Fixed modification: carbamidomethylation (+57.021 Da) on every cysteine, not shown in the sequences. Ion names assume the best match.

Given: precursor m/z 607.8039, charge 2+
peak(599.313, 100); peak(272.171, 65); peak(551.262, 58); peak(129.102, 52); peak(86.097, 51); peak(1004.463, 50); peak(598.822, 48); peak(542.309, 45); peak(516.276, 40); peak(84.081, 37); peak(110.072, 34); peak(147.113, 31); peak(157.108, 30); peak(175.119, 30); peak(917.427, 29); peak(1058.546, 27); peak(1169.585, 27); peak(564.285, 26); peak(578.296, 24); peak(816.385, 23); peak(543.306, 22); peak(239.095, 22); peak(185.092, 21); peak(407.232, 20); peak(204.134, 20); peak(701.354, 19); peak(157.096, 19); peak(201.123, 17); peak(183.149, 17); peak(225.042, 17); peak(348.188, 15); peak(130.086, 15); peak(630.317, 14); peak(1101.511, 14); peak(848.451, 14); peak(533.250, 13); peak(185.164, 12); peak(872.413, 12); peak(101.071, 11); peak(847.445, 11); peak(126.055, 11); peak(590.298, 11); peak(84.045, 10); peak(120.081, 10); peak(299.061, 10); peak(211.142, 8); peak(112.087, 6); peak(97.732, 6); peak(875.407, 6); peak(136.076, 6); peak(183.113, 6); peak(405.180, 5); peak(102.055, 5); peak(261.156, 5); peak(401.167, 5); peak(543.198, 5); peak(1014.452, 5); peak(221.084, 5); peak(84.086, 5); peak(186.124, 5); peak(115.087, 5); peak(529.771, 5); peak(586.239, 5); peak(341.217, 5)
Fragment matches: 84.081 -> imm. K-NH3, 86.097 -> imm. L/I, 129.102 -> y1-H2O, 130.086 -> y1-NH3, 147.113 -> y1, 183.149 -> a2, 186.124 -> y2-H2O, 204.134 -> y2, 211.142 -> b2, 261.156 -> y3, 348.188 -> y4, 401.167 -> int. PSTD, 516.276 -> y6, 551.262 -> y12++, 630.317 -> y7, 701.354 -> y8, 816.385 -> y9, 917.427 -> y10, 1004.463 -> y11, 1101.511 -> y12
Suggested sequence: IPSTDANPASGGK - high
Molecular formula: C50H83N15O20
Precursor mass error: -0.5 ppm
Share of listed intensity explained: 39%
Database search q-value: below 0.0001
Organism: Mus musculus
Precursor neutral mass: 1213.593 Da

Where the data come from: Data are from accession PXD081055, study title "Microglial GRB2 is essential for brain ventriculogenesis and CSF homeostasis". Taxon: Mus musculus. The study asks how loss of the adaptor protein GRB2 in microglia affects brain development and cerebrospinal fluid homeostasis. Whole brains from control (Grb2 fl/fl) mice and hydrocephalic mice with microglia-specific Grb2 deletion (Cx3cr1-Cre Grb2 fl/fl) were compared by label-free proteomics. Sample details: material: whole brain; genotype: microglia-specific Grb2 knockout (Cx3cr1-Cre Grb2 fl/fl); health: hydrocephalus. For digestion, trypsin was used. Acquired on Q Exactive Plus with HCD.